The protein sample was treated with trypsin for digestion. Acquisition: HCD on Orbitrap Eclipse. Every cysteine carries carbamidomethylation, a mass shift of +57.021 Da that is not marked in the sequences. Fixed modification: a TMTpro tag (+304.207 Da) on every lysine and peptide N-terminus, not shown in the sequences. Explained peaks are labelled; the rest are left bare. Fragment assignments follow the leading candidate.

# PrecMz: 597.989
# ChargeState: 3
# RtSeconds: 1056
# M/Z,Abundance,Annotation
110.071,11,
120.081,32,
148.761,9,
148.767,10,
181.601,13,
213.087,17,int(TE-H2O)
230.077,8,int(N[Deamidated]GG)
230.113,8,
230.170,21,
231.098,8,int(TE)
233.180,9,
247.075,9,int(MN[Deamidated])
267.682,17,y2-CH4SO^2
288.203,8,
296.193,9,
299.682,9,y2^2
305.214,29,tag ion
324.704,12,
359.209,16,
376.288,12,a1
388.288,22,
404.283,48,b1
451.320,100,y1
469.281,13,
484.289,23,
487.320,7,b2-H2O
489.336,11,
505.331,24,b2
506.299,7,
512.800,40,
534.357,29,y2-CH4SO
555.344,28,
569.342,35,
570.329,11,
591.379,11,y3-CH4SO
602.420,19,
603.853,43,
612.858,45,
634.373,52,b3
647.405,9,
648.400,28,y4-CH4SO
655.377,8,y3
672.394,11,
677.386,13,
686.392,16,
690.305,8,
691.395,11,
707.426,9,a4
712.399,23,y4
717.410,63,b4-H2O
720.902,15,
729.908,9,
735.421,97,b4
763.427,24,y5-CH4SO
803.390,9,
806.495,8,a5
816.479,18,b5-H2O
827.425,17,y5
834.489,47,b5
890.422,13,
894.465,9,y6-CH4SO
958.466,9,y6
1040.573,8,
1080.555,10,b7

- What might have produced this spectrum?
  VTETVMN[Deamidated]GGM[Oxidation]K
Probability correct: 0.99

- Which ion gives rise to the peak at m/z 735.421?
  For m/z 735.421, the assignment is b4: the first 4 residues (VTET), charge 1+.

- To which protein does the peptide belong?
  Serine/threonine-protein phosphatase 6 regulatory subunit 3 (Ppp6r3, Q922D4), residues 760 to 770.

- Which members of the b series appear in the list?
  b1, b2, b3, b4, b5 and b7.